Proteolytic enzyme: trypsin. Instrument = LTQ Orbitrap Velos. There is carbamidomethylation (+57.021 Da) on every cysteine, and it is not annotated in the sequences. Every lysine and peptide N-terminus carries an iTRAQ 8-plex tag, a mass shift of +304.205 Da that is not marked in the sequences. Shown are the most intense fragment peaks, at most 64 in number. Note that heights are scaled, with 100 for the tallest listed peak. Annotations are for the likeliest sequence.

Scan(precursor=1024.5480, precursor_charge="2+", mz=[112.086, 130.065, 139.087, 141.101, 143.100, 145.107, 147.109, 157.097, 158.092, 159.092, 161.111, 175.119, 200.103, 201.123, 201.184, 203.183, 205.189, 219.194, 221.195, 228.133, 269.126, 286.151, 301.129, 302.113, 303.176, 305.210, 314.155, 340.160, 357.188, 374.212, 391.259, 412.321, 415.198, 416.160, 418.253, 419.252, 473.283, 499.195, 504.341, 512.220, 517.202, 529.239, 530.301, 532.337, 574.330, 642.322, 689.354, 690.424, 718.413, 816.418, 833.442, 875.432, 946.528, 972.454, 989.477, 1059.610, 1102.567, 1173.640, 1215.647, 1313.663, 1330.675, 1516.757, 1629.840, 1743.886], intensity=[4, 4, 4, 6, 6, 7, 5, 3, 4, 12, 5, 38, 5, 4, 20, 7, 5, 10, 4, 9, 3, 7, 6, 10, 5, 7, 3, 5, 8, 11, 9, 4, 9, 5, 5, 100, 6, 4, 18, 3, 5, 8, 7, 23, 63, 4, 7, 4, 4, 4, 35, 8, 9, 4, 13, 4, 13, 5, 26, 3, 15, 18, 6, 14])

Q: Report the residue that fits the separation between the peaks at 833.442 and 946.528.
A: The gap equals 113.086 and corresponds to leucine or isoleucine (L/I), which has a residue mass of 113.084.

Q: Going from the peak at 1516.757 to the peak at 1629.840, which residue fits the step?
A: The peaks are 113.083 apart, matching leucine or isoleucine (L/I) with residue mass 113.084.

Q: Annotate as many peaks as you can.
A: y1 at 175.12, y2 at 303.18, y3 at 374.21, y4 at 473.28, y5 at 574.33, y6 at 689.35, y7 at 875.43, y8 at 989.48, y9 at 1102.57, y10 at 1215.65, y11 at 1330.68, y12 at 1516.76, y13 at 1629.84, b1 at 419.25, b2 at 532.34, b3 at 718.41, b4 at 833.44, b5 at 946.53, b6 at 1059.61, b7 at 1173.64, y1-NH3 at 158.09, y2-NH3 at 286.15, y3-NH3 at 357.19, y8-NH3 at 972.45, y11-NH3 at 1313.66, b4-NH3 at 816.42, a1 at 391.26, a2 at 504.34, a3 at 690.42, int AQ at 200.10, int TV at 201.12, int IN at 228.13, int NW at 301.13, int WD at 302.11, int IWD at 415.20, int NWDT at 517.20, int INWD at 529.24, imm. R-NH3 at 112.09, imm. W at 159.09, cleaved tag at 305.21

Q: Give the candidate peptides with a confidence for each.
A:
1) NIWDIINWDTVAQR (99%)

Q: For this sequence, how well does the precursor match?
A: Using the theoretical m/z of 1024.5470, one obtains an error of +1.0 ppm.

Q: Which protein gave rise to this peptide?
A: superoxide dismutase (SOD2, B7FPQ3), residues 208 to 221.